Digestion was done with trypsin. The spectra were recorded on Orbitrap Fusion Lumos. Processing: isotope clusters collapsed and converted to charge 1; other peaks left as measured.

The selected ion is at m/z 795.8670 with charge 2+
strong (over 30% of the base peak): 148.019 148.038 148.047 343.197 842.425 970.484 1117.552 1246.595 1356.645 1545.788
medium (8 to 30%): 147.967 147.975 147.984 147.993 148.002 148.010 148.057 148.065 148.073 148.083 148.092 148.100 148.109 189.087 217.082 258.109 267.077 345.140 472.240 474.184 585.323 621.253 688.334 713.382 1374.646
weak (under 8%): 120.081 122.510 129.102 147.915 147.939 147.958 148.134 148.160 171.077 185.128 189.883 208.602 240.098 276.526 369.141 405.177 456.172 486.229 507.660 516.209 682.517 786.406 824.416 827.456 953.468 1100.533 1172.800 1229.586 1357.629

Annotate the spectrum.
y1 +R(+10.01) (185.128); y3 +SA (343.197); y4 +E (472.240); y5 +L (585.323); y6 +Q (713.382); y7 +E (842.425); y8 +Q (970.484); y9 +F (1117.552); y10 +E (1246.595); y11 +Q (1374.646); b2 +SE (217.082); b3 +Q (345.140); b4 +E (474.184); b5 +F (621.253); y7-H2O (824.416); y9-NH3 (1100.533); y11-H2O (1356.645); y11-NH3 (1357.629); b4-H2O (456.172); a2 (189.087); int. EQ-H2O (240.098); int. EQ (258.109); int. QEF (405.177); imm(F) (120.081)

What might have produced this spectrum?
SEQEFQEQLESAR(+10.01)
Assignment confidence: 99%